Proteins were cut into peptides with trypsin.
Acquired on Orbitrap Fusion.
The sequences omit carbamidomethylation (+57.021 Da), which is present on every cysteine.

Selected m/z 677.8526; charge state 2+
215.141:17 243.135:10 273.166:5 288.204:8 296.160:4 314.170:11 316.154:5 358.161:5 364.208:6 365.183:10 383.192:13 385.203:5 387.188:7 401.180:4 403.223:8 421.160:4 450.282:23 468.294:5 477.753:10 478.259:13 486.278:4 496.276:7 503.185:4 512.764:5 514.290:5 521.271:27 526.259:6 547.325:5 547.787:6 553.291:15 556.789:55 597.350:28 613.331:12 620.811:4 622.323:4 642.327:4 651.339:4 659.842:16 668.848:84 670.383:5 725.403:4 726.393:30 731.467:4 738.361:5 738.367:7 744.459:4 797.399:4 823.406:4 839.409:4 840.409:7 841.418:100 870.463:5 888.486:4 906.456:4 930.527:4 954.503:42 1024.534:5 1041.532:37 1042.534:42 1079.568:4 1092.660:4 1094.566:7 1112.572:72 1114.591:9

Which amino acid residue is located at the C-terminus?
R = arginine.

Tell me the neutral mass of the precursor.
1353.691 Da, i.e. (m/z − 1.00728) × 2.

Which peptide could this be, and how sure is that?
EIASLDEFFKR
How sure: 99%

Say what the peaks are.
450.28 = y3 | 597.35 = y4 | 726.39 = y5 | 841.42 = y6 | 954.50 = y7 | 477.75 = y7^2 | 1041.53 = y8 | 521.27 = y8^2 | 1112.57 = y9 | 556.79 = y9^2 | 613.33 = y10^2 | 243.14 = b2 | 314.17 = b3 | 514.29 = b5 | 823.41 = y6-H2O | 1094.57 = y9-H2O | 547.79 = y9-H2O^2 | 296.16 = b3-H2O | 383.19 = b4-H2O | 496.28 = b5-H2O | 215.14 = a2 | 668.85 = parent-H2O^2 | 358.16 = internal LDE | 387.19 = internal ASLD | 478.26 = y7^2 isotope | 1042.53 = y8 isotope

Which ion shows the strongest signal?
At m/z 841.418: y6, corresponding to the last 6 residues (DEFFKR), charge 1+.